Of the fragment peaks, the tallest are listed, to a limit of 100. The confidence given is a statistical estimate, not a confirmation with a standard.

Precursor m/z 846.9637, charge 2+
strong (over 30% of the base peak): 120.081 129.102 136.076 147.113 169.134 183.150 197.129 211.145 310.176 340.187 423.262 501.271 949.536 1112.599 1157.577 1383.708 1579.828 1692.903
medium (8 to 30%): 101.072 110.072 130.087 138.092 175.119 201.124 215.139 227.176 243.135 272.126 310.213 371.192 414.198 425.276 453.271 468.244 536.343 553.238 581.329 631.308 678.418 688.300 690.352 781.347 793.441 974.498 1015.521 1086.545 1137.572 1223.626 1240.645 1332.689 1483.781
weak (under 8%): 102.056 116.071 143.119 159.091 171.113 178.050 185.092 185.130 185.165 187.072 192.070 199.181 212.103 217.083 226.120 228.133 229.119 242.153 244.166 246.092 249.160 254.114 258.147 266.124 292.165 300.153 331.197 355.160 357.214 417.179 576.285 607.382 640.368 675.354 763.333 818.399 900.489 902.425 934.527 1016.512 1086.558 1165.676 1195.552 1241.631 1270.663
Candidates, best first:
1) LPVE(+14.02)QYGVDAAILYK 90%
PTMs: methylation on E4; Molecular formula: C80H125N17O23; Calculated mass: 1691.9134 Da; Species: Bacillus subtilis; Order not shown by the fragments: G7-V8
Identified fragments: 101.072 (imm Q) | 129.102 (y1-H2O) | 130.087 (y1-NH3) | 136.076 (imm Y) | 147.113 (y1) | 169.134 (internal-PV-CO) | 183.150 (a2) | 185.130 (internal-AI) | 187.072 (internal-DA) | 197.129 (internal-PV) | 199.181 (internal-IL-CO) | 211.145 (b2) | 215.139 (internal-VE(+14.02)-CO) | 227.176 (internal-IL) | 243.135 (internal-VE(+14.02)) | 254.114 (internal-E(+14.02)Q-H2O) | 272.126 (internal-E(+14.02)Q) | 292.165 (y2-H2O) | 310.176 (y2) | 310.213 (b3) | 340.187 (internal-PVE(+14.02)) | 371.192 (internal-VE(+14.02)Q) | 423.262 (y3) | 425.276 (a4) | 453.271 (b4) | 468.244 (internal-PVE(+14.02)Q) | 536.343 (y4) | 581.329 (b5) | 607.382 (y5) | 631.308 (internal-PVE(+14.02)QY) | 678.418 (y6) | 793.441 (y7) | 900.489 (b8) | 949.536 (y9) | 1015.521 (b9) | 1086.545 (b10) | 1112.599 (y10) | 1157.577 (b11) | 1223.626 (y11-NH3) | 1240.645 (y11) | 1270.663 (b12) | 1383.708 (y12) | 1579.828 (y14)

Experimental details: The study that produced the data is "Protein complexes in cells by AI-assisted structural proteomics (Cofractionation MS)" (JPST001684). Sample source (organism): Bacillus subtilis subsp. subtilis str. 168. The sample: strain: 168. Protein cleavage by trypsin. Instrument for these spectra: Q Exactive.